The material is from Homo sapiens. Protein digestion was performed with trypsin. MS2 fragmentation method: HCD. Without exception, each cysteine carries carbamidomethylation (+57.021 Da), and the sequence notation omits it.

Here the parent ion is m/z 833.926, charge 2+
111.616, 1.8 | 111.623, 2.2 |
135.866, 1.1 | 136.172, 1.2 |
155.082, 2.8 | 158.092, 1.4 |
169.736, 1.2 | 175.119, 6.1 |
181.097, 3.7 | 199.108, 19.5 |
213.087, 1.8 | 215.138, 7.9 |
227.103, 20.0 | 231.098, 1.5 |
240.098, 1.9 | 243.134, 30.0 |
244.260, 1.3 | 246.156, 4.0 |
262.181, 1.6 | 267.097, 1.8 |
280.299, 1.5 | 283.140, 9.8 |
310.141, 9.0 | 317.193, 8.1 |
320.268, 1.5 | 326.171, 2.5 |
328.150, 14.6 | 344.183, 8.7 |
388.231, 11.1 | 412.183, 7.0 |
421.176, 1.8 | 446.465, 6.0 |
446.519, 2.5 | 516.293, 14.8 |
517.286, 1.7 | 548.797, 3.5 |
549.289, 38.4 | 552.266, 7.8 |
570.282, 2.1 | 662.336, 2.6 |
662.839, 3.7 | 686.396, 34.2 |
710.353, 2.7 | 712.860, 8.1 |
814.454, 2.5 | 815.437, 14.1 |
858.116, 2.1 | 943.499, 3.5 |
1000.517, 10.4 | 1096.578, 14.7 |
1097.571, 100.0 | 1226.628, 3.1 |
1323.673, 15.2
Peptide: LETPEPGQQ(+0.98)GLQAAAR (moderate); LETPEPGQ(+0.98)QGLQAAAR (very low)
Precursor neutral mass: 1665.837 Da
Interpreted peaks (first sequence): {"155.082": "internal PG", "158.092": "y1-NH3", "175.119": "y1", "181.097": "internal TP-H2O", "199.108": "internal TP", "213.087": "internal ET-H2O", "215.138": "a2", "227.103": "internal PE", "231.098": "internal ET", "243.134": "b2", "246.156": "y2", "283.140": "internal PGQ", "310.141": "internal ETP-H2O", "317.193": "y3", "326.171": "b3-H2O", "328.150": "internal ETP", "344.183": "b3", "388.231": "y4", "412.183": "internal EPGQ", "516.293": "y5", "549.289": "y11(2+)", "552.266": "b5-H2O", "570.282": "b5", "662.336": "y13(2+)", "662.839": "y13(2+) isotope", "686.396": "y7", "712.860": "y14(2+)", "815.437": "y8", "943.499": "y9", "1000.517": "y10", "1097.571": "y11", "1323.673": "y13"}